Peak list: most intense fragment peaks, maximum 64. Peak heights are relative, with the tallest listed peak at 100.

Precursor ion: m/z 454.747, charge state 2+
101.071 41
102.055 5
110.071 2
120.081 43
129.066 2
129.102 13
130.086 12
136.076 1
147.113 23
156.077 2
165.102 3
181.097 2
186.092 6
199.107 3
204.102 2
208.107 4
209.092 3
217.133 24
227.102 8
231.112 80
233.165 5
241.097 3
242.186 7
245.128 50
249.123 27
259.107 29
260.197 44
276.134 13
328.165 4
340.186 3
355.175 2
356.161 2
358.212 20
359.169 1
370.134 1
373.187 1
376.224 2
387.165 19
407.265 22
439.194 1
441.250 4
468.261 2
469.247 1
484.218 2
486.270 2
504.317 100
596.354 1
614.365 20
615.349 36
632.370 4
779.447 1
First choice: EFQPFLK
How sure: high
Formula: C45H65N9O11
Monoisotopic mass: 907.4804 Da
Explained intensity: 76%
Neutral mass: 907.479 Da
Residues whose order the peaks leave open: none
Identified fragments: imm. Q (101.07), a1 (102.06), imm. F (120.08), y1-18 (129.10), y1-17 (130.09), y1 (147.11), PF-28 internal (217.13), y2-18 (242.19), PF internal (245.13), a2 (249.12), b2-18 (259.11), y2 (260.20), FQ internal (276.13), PFL internal (358.21), FQP internal (373.19), b3-18 (387.17), y3 (407.27), b4-18 (484.22), QPFL internal (486.27), y4 (504.32), y5-17 (615.35), y5 (632.37), y6 (779.45)

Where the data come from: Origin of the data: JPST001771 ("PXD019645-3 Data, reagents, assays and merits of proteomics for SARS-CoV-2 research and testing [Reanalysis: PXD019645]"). Experimental condition: material: cells. Proteins were subjected to digestion with trypsin. Measurements were performed with Orbitrap Fusion Lumos as the instrument.